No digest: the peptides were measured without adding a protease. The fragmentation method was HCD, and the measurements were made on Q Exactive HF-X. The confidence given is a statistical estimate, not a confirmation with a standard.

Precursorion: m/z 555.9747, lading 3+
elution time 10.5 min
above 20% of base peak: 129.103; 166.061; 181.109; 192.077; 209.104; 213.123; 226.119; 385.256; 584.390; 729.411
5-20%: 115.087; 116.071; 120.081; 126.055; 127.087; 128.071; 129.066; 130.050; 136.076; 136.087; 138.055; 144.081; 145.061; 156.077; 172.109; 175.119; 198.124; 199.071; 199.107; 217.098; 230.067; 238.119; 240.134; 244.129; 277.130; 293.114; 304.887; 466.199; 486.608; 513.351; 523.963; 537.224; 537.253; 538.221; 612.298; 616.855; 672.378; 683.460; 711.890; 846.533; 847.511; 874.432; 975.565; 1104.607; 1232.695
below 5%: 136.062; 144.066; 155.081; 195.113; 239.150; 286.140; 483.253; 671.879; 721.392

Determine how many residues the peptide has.
14 residues long.

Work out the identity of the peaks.
- 136.076: imm(Y)
- 175.119: y(1)
- 181.109: a(2)
- 198.124: internal PQ-CO
- 209.104: b(2)
- 226.119: internal PQ
- 293.114: internal EY
- 385.256: y(3)
- 486.608: y(12)+++
- 513.351: y(4)
- 584.390: y(5)
- 612.298: internal PQKEE
- 616.855: y(10)++
- 671.879: y(11)-H2O++
- 672.378: y(11)-NH3++
- 683.460: y(6)
- 729.411: y(12)++
- 975.565: y(8)
- 1104.607: y(9)
- 1232.695: y(10)

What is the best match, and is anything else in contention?
AHPQKEEYVAKPLR - very strong